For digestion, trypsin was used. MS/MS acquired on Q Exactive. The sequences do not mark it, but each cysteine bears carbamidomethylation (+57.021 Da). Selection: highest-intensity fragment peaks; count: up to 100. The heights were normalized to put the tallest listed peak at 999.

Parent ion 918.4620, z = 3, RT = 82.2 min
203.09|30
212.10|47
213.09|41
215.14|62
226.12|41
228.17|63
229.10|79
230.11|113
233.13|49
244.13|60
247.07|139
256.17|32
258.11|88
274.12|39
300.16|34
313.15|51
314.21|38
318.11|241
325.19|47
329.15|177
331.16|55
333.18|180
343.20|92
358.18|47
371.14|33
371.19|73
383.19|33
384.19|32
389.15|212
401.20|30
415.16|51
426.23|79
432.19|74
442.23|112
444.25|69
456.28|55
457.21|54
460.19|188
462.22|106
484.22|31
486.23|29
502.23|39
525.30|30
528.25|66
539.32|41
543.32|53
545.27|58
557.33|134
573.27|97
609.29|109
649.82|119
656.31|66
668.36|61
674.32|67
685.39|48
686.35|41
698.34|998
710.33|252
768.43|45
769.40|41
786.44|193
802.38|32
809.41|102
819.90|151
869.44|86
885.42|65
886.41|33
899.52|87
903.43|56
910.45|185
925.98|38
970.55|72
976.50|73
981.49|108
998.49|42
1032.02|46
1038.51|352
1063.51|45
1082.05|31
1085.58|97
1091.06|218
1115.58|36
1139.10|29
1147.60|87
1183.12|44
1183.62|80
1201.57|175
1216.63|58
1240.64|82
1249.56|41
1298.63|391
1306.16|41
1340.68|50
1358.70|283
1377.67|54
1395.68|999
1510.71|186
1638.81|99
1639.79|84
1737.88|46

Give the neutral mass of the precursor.
The expression (m/z − 1.00728) × 3 evaluates to 2752.364 Da.

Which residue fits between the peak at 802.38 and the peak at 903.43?
The separation is 101.05, consistent with threonine (T) at residue mass 101.05.

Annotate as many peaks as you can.
ion	m/z
y3 +GEK	333.18
y4 +E	462.22
y5 +F	609.29
y6 +T	710.33
y7 +V	809.41
y8 +T	910.45
y9 +A	981.49
y10 +G	1038.51
y11 +Y	1201.57
y12 +P	1298.63
y12^2+	649.82
y13 +P	1395.68
y13^2+	698.34
y14 +D	1510.71
y15 +K	1638.81
y15^2+	819.90
y16 +V	1737.88
y16^2+	869.44
y17^2+ +L	925.98
y18^2+ +T	976.50
y20^2+ +TQ	1091.06
y21^2+ +L	1147.60
y22^2+ +A	1183.12
y23^2+ +D	1240.64
y24^2+ +M	1306.16
b3 +AAM	274.12
b4 +D	389.15
b5 +A	460.19
b6 +L	573.27
b7 +T	674.32
b8 +Q	802.38
b9 +T	903.43
b11 +LV	1115.58
b13 +KD	1358.70
y13-18	1377.67
y19-17^2+	1032.02
y20-18^2+	1082.05
y21-17^2+	1139.10
b4-18	371.14
b7-18	656.31
b9-18	885.42
b9-17	886.41
b10-18	998.49
b13-18	1340.68
a5	432.19
a6	545.27
internal AM	203.09
internal TQ-18	212.10
internal DP	213.09
internal LT	215.14
internal VK	228.17
internal TQ	230.11
internal KD	244.13
internal MD	247.07
internal TQT-18	313.15
internal TLV	314.21
internal AMD	318.11
internal LTQ-18	325.19
internal TQT	331.16
internal LTQ	343.20
internal PPY	358.18
internal DALT	401.20
internal LVKD	456.28
internal PPYGA	486.23

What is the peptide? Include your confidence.
AAMDALTQTLVKDPPYGATVTFEGEK
Reliability: secure, 99%
Next best: -

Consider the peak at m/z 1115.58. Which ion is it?
The ion b11 gives the peak at m/z 1115.58; it corresponds to the first 11 residues (AAMDALTQTLV), charge 1+.

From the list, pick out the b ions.
b3, b4, b5, b6, b7, b8, b9, b11 and b13.